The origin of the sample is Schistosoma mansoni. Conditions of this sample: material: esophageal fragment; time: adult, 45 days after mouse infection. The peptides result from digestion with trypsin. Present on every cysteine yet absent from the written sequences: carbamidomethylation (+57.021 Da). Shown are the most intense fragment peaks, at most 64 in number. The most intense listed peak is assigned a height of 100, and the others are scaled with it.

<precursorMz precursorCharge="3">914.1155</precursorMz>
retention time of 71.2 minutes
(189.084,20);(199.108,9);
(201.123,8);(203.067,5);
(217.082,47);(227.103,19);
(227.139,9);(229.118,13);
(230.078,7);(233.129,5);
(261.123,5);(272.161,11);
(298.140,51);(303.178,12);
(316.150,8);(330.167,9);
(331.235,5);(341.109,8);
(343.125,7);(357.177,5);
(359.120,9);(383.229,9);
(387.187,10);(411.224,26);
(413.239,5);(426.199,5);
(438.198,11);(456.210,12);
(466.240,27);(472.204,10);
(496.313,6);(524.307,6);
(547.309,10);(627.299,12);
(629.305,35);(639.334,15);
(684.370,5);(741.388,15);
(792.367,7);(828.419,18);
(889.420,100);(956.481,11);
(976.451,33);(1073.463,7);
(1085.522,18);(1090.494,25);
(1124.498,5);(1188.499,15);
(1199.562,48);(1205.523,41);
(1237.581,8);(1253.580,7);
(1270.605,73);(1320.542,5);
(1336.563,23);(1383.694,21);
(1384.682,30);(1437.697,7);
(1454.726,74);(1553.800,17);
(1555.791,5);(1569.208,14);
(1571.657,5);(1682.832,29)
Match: SAIDSIEDNIEVALANEQSGHSELAK, secure
Modified residues: none
Molecular formula: C114H186N32O46
Theoretical neutral mass: 2739.3199 Da
Bond coverage: 15 of 25
Source protein: t-SNARE coiled-coil homology domain-containing protein (A0A5K4FAV0)
Location: 198-223
Organism: Schistosoma mansoni
Ions assigned: 1454.726 = y14, 1270.605 = y12, 298.140 = IDS-H2O internal, 1199.562 = y11, 1682.832 = y16, 1383.694 = y13, 1085.522 = y10, 828.419 = y8, 1553.800 = y15, 741.388 = y7, 456.210 = b5-H2O, 272.161 = b3, 956.481 = y9, 472.204 = IEDN internal, 547.309 = y5, 387.187 = b4, 359.120 = EDN internal, 316.150 = IDS internal, 341.109 = EDN-H2O internal, 201.123 = y2-NH3, 1253.580 = y12-NH3, 1437.697 = y14-NH3, 331.235 = y3, 357.177 = NIE internal, 684.370 = y6, 413.239 = IEVA internal
Probable second peptide in the scan: SEIPEALLDSNSFMDNSPYYYQR [z=3] - 217.082 = b2, 303.178 = y2, 330.167 = b3, 466.240 = y3, 627.299 = b6, 629.305 = y4, 792.367 = y5, 889.420 = y6, 976.451 = y7, 1090.494 = y8, 1205.523 = y9, 1336.563 = y10